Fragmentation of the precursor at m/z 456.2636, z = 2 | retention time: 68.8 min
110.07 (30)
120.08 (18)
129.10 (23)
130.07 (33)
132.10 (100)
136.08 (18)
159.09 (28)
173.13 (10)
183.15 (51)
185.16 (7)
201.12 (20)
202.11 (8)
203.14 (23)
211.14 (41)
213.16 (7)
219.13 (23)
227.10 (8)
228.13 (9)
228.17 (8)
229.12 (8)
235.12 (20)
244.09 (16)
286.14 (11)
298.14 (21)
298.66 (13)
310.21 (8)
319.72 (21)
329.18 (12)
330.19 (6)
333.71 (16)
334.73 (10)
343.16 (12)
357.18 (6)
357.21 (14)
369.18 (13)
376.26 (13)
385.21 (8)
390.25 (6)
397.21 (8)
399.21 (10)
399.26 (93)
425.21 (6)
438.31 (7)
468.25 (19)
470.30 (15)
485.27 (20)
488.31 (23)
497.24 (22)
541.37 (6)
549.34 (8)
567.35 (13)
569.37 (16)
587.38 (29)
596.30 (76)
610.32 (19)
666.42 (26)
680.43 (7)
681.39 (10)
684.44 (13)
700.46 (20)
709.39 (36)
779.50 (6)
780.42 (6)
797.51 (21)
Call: VPEAAQLAL (almost certain)
PTMs: none
Formula: C41H70N10O13
Calculated mass: 910.5124 Da
Bonds covered: 5 of 8
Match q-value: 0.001
Neutral mass: 910.513 Da
Order not fixed by the main ion series: V1-A4
Annotation: y1 (132.10); y2 (203.14); b4 (397.21); b5 (468.25); b6 (596.30); b7 (709.39); b8 (780.42); a7 (681.39); internal PEA (298.14); internal PEAA (369.18); internal PEAAQ (497.24); internal PEAAQL (610.32)

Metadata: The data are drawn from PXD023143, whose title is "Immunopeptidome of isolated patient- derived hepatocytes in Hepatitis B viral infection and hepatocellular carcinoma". Material from Homo sapiens was analysed. The sample: extract: HLA-I bound peptides (immunoprecipitation). Peptides analyzed as is, no protease digest. Fragment spectra were generated by HCD and measured on Orbitrap Fusion Lumos.